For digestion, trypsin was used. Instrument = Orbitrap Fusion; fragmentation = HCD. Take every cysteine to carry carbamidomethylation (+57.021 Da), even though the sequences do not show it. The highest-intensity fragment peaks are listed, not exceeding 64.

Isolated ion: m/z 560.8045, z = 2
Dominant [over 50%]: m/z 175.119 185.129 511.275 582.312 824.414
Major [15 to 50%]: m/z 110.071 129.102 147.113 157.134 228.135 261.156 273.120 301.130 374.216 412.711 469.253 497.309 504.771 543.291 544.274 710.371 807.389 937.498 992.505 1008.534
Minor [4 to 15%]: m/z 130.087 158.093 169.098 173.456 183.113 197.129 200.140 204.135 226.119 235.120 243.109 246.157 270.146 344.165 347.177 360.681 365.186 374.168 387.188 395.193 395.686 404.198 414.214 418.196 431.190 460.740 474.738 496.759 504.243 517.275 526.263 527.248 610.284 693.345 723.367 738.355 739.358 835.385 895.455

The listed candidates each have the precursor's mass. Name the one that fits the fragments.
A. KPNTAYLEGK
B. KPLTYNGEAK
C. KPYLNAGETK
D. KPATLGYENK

Candidate D, KPATLGYENK. How many b and y ions match? 5 for A, 4 for B, 4 for C and 9 for D.

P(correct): 99%
Assignments:
129.102 → y1-H2O+
130.087 → y1-NH3+
147.113 → y1+
261.156 → y2+
404.198 → y7-NH3++
412.711 → y7++
496.759 → y9++
610.284 → y5+
723.367 → y6+
807.389 → y7-NH3+
824.414 → y7+
895.455 → y8+
992.505 → y9+
Further peaks fit a co-eluting peptide: IALNQAHQAR [z=2] - y1+ 175.119, b2+ 185.129, y2+ 246.157, y3+ 374.216, y4+ 511.275, y5+ 582.312, y6+ 710.371, y8+ 937.498, y9+ 1008.534